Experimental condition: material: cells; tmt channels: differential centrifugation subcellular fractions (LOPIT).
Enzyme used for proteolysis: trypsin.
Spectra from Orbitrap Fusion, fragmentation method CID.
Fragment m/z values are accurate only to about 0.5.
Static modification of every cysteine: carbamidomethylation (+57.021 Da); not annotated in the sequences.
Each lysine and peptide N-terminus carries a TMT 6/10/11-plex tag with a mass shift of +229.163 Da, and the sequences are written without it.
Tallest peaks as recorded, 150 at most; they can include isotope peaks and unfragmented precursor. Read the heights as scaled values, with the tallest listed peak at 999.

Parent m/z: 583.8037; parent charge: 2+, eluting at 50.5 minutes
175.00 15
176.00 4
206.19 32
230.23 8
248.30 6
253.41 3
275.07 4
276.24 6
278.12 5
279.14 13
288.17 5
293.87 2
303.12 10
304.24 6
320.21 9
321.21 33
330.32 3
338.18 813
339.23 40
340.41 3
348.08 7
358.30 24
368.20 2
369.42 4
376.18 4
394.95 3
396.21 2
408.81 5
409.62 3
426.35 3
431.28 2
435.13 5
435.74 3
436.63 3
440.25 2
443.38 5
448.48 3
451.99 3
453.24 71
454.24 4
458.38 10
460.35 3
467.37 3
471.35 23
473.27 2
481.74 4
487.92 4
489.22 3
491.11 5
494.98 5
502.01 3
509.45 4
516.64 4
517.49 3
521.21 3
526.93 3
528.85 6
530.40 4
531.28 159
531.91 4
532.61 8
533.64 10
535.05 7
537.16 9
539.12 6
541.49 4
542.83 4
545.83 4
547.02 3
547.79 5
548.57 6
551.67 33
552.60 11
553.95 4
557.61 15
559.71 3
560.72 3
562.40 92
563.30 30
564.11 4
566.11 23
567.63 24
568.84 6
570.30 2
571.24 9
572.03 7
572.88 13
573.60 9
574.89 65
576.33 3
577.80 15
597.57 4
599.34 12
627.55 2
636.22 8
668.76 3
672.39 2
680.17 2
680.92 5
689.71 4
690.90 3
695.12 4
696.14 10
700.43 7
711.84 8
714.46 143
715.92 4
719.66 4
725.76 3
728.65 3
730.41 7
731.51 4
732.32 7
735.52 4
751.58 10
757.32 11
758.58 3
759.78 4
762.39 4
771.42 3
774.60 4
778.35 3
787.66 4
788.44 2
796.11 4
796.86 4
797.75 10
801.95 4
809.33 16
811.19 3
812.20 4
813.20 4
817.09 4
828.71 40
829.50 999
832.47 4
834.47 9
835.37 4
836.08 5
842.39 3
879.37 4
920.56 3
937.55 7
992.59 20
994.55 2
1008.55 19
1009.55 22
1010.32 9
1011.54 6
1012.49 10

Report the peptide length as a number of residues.
Peptide length = 7 residues.

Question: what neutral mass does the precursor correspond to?
(m/z − 1.00728) × 2 = 1165.593 Da.

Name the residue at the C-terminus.
That is arginine (R).

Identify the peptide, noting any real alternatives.
QIQDDYR - confident

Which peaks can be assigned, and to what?
b5 at 829.50 | y2 at 338.18 | b4 at 714.46 | p-H2O++ at 574.89 | y2-NH3 at 321.21 | b1 at 358.30 | b2 at 471.35